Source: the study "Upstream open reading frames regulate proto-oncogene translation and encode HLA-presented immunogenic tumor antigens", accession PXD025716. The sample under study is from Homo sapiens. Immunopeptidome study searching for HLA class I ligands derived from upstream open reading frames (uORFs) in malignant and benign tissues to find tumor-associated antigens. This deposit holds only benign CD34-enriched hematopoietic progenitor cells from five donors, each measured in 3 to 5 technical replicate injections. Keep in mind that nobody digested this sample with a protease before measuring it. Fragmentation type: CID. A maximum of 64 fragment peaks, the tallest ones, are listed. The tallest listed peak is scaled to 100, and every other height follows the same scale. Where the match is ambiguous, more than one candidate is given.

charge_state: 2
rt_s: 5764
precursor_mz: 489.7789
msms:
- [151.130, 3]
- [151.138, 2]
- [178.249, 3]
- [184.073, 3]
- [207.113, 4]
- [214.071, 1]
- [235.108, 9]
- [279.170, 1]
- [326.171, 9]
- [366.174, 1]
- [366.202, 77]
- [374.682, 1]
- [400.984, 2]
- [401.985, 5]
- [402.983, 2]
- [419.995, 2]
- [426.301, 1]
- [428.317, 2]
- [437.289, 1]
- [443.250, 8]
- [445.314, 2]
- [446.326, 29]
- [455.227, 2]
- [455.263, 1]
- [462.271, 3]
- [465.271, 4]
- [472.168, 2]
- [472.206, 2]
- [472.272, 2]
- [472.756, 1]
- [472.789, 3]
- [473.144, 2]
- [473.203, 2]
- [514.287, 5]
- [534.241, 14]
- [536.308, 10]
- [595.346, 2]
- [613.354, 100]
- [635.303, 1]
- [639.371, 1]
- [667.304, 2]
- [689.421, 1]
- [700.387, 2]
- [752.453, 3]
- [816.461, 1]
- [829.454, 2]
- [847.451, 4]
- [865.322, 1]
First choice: SLLEAVSFL, 99%
PTMs: none
Chemical formula: C46H75N9O14
Mass error: -0.1 ppm
Explained intensity: 66%
Bonds covered: 5 of 8
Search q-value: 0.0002
Species: Homo sapiens
Order taken from the database: S1-E4
Fragment ions:
  207.113 internal SF-CO
  235.108 internal SF
  279.170 y2
  366.202 y3
  443.250 b4
  465.271 y4
  514.287 b5
  536.308 y5
  595.346 b6-H2O
  613.354 b6
  700.387 b7
  847.451 b8